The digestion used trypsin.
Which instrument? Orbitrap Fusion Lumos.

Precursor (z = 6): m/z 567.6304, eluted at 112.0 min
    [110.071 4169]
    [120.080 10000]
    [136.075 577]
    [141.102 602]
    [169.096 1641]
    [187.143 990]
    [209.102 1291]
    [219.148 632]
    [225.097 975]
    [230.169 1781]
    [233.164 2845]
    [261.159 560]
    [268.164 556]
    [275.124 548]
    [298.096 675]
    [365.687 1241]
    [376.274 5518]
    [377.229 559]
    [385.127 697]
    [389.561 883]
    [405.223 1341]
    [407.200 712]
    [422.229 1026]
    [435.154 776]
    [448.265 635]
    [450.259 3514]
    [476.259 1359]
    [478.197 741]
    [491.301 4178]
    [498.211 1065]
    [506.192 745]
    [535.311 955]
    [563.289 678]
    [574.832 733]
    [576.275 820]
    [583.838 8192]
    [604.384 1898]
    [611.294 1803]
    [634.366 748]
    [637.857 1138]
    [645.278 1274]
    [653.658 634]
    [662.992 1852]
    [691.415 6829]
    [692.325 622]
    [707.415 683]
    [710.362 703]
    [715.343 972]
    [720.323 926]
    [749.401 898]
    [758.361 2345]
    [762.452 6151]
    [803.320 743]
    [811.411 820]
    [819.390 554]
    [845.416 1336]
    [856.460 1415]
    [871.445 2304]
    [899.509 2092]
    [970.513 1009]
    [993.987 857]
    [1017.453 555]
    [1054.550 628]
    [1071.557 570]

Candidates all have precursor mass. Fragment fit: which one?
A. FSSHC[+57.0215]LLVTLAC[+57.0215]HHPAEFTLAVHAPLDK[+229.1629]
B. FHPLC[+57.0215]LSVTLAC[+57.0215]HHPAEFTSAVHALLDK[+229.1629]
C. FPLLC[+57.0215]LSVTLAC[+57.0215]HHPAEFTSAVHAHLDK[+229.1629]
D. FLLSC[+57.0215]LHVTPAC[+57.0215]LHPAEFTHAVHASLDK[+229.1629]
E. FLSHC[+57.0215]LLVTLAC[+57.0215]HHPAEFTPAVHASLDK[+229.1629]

Which one? E, FLSHC[+57.0215]LLVTLAC[+57.0215]HHPAEFTPAVHASLDK[+229.1629]. Number of matched b and y ions: 4 for A, 3 for B, 3 for C, 12 for D and 21 for E.

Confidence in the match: very strong, 99%
Peak labels: imm(H) (110.071), imm(F) (120.080), int PA-CO (141.102), int PA (169.096), int HA (209.102), int SH (225.097), intact tag (230.169), a2+ (233.164), b2+ (261.159), int PAV (268.164), int HH (275.124), int HC[+57.0215] (298.096), y1+ (376.274), int SHC[+57.0215] (385.127), y9+++ (389.561), int PAVH (405.223), int C[+57.0215]HH (435.154), y6++ (450.259), int PAVHA (476.259), y2+ (491.301), int LSHC[+57.0215] (498.211), int AC[+57.0215]HH (506.192), y8++ (535.311), int PAVHAS (563.289), y9-H2O++ (574.832), y9++ (583.838), y3+ (604.384), y10++ (634.366), b5+ (645.278), b17+++ (662.992), y4+ (691.415), b6+ (758.361), y5+ (762.452), b14++ (845.416), y14++ (856.460), b7+ (871.445), y6+ (899.509), b8+ (970.513), b17++ (993.987), b9+ (1071.557)